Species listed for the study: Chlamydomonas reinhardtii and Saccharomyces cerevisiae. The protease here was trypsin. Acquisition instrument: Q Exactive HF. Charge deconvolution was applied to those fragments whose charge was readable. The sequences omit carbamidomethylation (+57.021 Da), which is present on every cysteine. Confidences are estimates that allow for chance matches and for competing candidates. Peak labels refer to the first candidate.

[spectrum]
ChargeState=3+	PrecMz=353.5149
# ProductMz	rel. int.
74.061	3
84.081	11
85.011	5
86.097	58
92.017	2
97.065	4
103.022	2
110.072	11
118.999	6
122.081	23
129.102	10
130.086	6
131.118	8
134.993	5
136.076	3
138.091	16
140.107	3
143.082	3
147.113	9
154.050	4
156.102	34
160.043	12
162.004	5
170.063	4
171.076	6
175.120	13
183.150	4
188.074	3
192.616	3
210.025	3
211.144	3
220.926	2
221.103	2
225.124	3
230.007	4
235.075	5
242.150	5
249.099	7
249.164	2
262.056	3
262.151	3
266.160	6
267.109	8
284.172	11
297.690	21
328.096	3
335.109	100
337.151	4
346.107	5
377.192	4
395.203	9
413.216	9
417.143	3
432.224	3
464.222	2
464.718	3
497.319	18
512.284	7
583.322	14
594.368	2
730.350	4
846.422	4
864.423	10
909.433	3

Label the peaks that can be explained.
- y1+ +K, 147.113
- y1++, 74.061
- y2+ +H, 284.172
- y3+ +E, 413.216
- y4+ +V, 512.284
- y5+ +A, 583.322
- y6+ +M(ox), 730.350
- b2+ +LQ, 242.150
- y1-H2O+, 129.102
- y1-NH3+, 130.086
- y2-H2O+, 266.160
- y3-H2O+, 395.203
- y8-H2O++, 464.222
- y8-NH3++, 464.718
- b2-NH3+, 225.124
- K-NH3 immonium, 84.081
- L/I immonium, 86.097
- H immonium, 110.072

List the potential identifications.
LQSM(ox)AVEHK (confident, 99%)